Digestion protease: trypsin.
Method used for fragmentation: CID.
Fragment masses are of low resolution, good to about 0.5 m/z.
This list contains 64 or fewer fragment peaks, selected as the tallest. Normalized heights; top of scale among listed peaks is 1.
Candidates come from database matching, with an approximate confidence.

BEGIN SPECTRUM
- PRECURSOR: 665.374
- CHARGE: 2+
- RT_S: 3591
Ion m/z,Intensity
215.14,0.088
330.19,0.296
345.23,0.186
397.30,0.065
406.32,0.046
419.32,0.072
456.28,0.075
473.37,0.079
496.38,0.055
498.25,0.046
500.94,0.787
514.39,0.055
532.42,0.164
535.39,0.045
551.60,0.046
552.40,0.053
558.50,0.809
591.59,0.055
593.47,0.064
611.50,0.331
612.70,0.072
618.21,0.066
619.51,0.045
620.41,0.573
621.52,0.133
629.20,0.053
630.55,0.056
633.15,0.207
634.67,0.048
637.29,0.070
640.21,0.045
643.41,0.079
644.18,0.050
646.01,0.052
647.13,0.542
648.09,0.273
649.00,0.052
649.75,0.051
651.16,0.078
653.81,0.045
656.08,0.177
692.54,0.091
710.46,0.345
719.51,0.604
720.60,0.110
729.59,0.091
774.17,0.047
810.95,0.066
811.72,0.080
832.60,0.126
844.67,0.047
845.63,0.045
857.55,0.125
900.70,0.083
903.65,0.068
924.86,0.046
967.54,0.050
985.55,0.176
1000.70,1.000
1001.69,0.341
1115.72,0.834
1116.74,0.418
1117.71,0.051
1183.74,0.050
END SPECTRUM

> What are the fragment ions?
b2 215.14, b3 330.19, y3 345.23, y4-NH3 456.28, y4 473.37, b5 498.25, y9^2 500.94, y10^2 558.50, b6-H2O 593.47, b6 611.50, y5 620.41, y5 isotope 621.52, b7-H2O 692.54, b7 710.46, y6 719.51, y6 isotope 720.60, y7 832.60, b8 857.55, y8 903.65, b9-H2O 967.54, b9 985.55, y9 1000.70, y9 isotope 1001.69, y10 1115.72, y10 isotope 1116.74, b11 1183.74

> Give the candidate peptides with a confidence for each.
TLDPALVFQPTK
Match probability: 99%